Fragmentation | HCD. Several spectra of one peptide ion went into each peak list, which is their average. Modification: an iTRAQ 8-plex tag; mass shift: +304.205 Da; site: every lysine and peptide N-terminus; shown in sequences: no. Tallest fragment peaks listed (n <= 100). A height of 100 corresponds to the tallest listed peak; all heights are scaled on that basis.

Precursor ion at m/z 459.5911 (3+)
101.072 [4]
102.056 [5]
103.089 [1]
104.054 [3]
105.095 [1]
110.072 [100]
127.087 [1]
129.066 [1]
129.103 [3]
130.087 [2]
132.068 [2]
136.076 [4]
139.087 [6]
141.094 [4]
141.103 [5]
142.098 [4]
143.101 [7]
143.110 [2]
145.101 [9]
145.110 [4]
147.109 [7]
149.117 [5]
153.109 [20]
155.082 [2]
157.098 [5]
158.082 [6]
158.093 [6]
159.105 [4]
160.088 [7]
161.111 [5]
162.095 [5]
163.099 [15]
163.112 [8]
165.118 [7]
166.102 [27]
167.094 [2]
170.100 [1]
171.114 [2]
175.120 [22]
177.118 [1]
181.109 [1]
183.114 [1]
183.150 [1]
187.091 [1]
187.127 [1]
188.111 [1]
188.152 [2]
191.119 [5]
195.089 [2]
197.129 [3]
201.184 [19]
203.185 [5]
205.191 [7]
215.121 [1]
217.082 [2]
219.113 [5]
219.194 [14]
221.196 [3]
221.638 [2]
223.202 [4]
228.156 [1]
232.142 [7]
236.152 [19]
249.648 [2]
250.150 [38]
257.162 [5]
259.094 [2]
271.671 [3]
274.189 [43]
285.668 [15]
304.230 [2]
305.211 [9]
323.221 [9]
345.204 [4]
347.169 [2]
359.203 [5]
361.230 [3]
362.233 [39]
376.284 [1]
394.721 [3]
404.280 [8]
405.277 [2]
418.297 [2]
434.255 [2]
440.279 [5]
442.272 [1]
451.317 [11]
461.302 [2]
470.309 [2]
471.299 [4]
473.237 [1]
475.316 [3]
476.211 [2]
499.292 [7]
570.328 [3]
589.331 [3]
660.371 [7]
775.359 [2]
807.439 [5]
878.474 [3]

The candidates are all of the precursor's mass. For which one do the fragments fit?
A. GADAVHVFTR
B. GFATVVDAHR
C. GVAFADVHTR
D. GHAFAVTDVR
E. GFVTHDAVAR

Candidate D. The b and y ion matches total 2 for A, 2 for B, 3 for C, 13 for D and 2 for E.

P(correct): 99%
Peak annotations: 110.072 immonium H, 274.189 y2, 362.233 b1, 250.150 b2^2, 175.120 y1, 285.668 b3^2, 305.211 intact tag, 660.371 y6, 499.292 b2, 158.093 y1-17, 219.113 internal-AF, 191.119 internal-AF-28, 359.203 b4^2, 257.162 y2-17, 807.439 y7, 471.299 a2, 394.721 b5^2, 589.331 y5, 570.328 b3, 878.474 y8, 171.114 internal-AV, 217.082 internal-TD, 473.237 y4-17